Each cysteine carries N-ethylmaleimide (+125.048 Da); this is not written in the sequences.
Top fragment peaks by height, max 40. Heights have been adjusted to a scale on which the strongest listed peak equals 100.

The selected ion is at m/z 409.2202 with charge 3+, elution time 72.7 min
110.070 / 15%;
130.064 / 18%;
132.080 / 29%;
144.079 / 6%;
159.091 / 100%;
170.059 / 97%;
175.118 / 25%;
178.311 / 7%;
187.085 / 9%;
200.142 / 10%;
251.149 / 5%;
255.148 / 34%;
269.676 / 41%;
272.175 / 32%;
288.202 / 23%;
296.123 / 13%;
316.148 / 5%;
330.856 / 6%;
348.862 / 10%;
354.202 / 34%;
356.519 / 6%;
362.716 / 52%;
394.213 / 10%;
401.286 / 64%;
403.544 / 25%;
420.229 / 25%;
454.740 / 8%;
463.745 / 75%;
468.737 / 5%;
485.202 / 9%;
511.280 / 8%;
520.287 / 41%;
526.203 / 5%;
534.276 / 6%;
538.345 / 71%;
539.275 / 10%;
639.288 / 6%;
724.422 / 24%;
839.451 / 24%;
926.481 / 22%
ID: WLSDWHLLR 99%
Chemical formula: C59H84N16O13 | Bonds covered: 8 of 8 | Residues the ladder does not order: none
Identified fragments: y1 = 175.118, y2 = 288.202, y3 = 401.286, y4 = 538.345, y4^2 = 269.676, y5 = 724.422, y5^2 = 362.716, y6 = 839.451, y6^2 = 420.229, y7 = 926.481, y7^2 = 463.745, y8^2 = 520.287, y5-NH3^2 = 354.202, y7-H2O^2 = 454.740, y8-H2O^2 = 511.280, a2 = 272.175, parent-NH3^3 = 403.544, int(HL) = 251.149, int(LSD) = 316.148, int(SDWH) = 526.203, H immonium = 110.070, W immonium = 159.091

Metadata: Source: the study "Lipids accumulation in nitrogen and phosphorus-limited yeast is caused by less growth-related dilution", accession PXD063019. Organisms in this study: Yarrowia lipolytica and Rhodotorula toruloides. Recorded for this sample: strain: IFO0880; material: cells; method: label-free data-dependent acquisition, Orbitrap Fusion Lumos. enzyme=trypsin. The data were collected using HCD fragmentation.